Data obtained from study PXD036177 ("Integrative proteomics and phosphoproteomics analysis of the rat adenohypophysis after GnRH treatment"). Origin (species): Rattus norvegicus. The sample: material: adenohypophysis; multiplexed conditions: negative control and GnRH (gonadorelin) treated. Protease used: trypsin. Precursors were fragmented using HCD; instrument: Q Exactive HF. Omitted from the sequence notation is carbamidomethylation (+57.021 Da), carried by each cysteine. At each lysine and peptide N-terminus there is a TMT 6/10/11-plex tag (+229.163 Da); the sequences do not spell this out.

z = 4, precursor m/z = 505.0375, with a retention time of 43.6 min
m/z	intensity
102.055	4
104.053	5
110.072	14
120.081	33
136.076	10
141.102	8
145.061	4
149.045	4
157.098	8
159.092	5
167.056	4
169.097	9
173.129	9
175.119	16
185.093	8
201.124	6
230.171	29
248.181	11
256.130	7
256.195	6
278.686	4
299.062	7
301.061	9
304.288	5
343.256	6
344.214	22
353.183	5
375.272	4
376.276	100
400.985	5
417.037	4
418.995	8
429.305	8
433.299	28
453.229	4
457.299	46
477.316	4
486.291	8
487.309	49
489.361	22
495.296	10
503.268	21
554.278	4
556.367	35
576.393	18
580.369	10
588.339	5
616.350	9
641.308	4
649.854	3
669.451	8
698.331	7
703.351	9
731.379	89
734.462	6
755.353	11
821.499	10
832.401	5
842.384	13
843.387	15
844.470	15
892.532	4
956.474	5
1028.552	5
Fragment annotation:
* 230.17 = intact tag
* 256.13 = SPA internal
* 353.18 = PSPA internal
* 376.28 = y1
* 486.29 = y8-H2O++
* 489.36 = y2
* 495.30 = y8++
* 503.27 = b3
* 576.39 = y3
* 616.35 = b4
* 731.38 = b5
* 734.46 = y5
* 821.50 = y6
* 844.47 = b6
* 892.53 = y7
* 1028.55 = b8
Plausible peptides:
#1 TGDLDLPSPASGTSLK [99%]
Mods: only the fixed ones
Share of listed intensity explained: 41%
Protein match: Procollagen C-endopeptidase enhancer 1 (Pcolce, O08628)
Protein's organism: Rattus norvegicus
Residues whose order the peaks leave open: T1-D3, P7-S8, G12-T13